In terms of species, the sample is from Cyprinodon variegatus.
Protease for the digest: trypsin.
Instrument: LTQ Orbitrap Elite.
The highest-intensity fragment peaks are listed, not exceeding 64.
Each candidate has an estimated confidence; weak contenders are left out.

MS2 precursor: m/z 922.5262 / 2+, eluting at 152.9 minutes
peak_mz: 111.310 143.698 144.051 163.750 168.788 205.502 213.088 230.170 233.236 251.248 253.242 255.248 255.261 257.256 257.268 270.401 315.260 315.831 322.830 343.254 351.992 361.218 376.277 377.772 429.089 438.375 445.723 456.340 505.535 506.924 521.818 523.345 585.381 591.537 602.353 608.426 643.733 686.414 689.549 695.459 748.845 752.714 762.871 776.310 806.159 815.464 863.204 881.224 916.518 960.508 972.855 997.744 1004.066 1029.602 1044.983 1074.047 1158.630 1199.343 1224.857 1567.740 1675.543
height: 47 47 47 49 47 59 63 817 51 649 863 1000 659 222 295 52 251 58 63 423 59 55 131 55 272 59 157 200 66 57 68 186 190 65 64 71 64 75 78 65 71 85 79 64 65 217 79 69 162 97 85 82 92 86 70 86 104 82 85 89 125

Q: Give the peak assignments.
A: y1 = 376.277, y2 = 523.345, y3 = 686.414, b1 = 343.254, b2 = 456.340, b3 = 585.381, b5 = 815.464, b6 = 916.518, b7 = 1029.602, b8 = 1158.630, a1 = 315.260, whole tag = 230.170

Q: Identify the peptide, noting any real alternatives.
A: (+229.16)-LIETETIEYFK(+229.16) 99%

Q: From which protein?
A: Lanosterol 14-alpha demethylase (A0A3Q2E4G2), residues 170 to 180.

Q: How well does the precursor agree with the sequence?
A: The computed m/z is 922.5265; the error is therefore -0.3 ppm.

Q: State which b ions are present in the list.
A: b1, b2, b3, b5, b6, b7 and b8.